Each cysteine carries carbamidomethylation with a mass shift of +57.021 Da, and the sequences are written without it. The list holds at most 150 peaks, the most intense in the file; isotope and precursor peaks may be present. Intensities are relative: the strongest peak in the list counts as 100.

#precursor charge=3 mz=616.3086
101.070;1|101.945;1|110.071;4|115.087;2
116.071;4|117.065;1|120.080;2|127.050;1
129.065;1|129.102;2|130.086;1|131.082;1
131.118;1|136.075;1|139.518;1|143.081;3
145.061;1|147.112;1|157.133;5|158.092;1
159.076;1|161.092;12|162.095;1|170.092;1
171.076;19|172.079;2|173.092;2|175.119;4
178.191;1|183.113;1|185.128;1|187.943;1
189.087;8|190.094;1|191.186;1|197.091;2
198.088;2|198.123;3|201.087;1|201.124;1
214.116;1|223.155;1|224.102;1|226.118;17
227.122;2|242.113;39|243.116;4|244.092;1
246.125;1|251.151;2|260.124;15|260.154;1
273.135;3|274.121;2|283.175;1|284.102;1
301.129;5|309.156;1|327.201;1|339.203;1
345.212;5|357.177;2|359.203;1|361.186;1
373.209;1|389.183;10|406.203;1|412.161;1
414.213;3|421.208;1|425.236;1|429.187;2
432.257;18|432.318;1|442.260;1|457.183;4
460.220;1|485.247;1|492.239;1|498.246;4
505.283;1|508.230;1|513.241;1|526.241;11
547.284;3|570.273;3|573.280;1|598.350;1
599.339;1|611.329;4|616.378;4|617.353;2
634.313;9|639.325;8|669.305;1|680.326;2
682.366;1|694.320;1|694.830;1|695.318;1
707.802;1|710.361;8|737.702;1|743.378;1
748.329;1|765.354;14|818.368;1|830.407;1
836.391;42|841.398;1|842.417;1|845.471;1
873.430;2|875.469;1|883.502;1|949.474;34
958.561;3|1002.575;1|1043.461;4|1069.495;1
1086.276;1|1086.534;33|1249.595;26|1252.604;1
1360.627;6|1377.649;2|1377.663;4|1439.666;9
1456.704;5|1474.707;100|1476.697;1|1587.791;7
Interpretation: TSAIPQYHLAMSDGSIR
Match probability: 99%
Molecular formula: C79H127N23O26S
Calculated monoisotopic mass: 1845.9043 Da
Cleavages seen: 14 of 16
Assigned peaks:
175.119 → y1 +R
432.257 → y4 +GSI
547.284 → y5 +D
634.313 → y6 +S
765.354 → y7 +M
836.391 → y8 +A
949.474 → y9 +L
1086.534 → y10 +H
1249.595 → y11 +Y
1377.663 → y12 +Q
1474.707 → y13 +P
1587.791 → y14 +I
873.430 → y16(2+) +SA
189.087 → b2 +TS
260.124 → b3 +A
373.209 → b4 +I
158.092 → y1-NH3
748.329 → y7-NH3
1360.627 → y12-NH3
680.326 → y12-H2O(2+)
1456.704 → y13-H2O
171.076 → b2-H2O
242.113 → b3-H2O
161.092 → a2
345.212 → a4
117.065 → int(GS-CO)
127.050 → int(GS-H2O)
131.082 → int(SA-CO)
145.061 → int(GS)
157.133 → int(AI-CO)
159.076 → int(SA)
183.113 → int(SI-H2O)
185.128 → int(AI)
198.123 → int(PQ-CO)
201.124 → int(SI)
223.155 → int(HL-CO)
226.118 → int(PQ)
251.151 → int(HL)
273.135 → int(YH-CO)
301.129 → int(YH)
339.203 → int(IPQ)
389.183 → int(PQY)
414.213 → int(YHL)
429.187 → int(QYH)
485.247 → int(YHLA)
526.241 → int(PQYH)
639.325 → int(PQYHL)
710.361 → int(PQYHLA)
101.070 → imm(Q)
110.071 → imm(H)
136.075 → imm(Y)
162.095 → a2 M+1
172.079 → b2-H2O M+1
227.122 → int(PQ) M+1
243.116 → b3-H2O M+1

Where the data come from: The study provides deep-scale proteomes of cell lines used in SARS-CoV-2 research (Calu-3, Caco-2, ACE2-transfected A549 and Vero E6) and follows proteome changes in Vero E6 cells on viral infection. It also builds spectral libraries for DIA and PRM assays of SARS-CoV-2 proteins. Proteolysis was carried out with trypsin. The mass spectrometer was Orbitrap Fusion Lumos.